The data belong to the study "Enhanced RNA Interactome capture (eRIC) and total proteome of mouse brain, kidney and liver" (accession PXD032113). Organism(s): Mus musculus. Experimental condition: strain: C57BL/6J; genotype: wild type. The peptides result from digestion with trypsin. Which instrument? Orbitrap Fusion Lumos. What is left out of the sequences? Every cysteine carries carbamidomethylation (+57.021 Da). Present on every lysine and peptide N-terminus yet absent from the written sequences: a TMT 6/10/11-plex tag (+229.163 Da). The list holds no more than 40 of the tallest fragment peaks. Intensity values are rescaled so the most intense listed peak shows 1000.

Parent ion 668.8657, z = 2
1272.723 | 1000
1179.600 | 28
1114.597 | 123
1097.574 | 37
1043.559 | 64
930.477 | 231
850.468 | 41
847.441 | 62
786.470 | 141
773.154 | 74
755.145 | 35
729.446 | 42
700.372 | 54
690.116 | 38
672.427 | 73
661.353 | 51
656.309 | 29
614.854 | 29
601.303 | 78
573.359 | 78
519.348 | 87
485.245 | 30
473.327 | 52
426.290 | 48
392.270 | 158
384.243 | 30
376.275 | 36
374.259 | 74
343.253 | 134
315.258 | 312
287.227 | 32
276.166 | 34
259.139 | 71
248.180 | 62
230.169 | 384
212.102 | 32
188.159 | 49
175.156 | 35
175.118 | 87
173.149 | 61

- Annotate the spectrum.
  {"y1": 175.12, "y2": 276.17, "y6": 601.30, "y7": 700.37, "y8": 847.44, "b1": 343.25, "b6": 850.47, "y2-NH3": 259.14, "y9-CH4SO": 930.48, "b2-CH4SO": 426.29, "b3-CH4SO": 573.36, "b4-CH4SO": 672.43, "b5-CH4SO": 729.45, "b6-CH4SO": 786.47, "b8-H2O": 1043.56, "a1": 315.26, "internal GGP": 212.10, "whole tag": 230.17}

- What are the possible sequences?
  IM(+15.99)FVGGPNTR, probability 99%

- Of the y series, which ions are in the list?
  y1, y2, y6, y7 and y8.

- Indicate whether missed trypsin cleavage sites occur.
  Missed cleavages: none.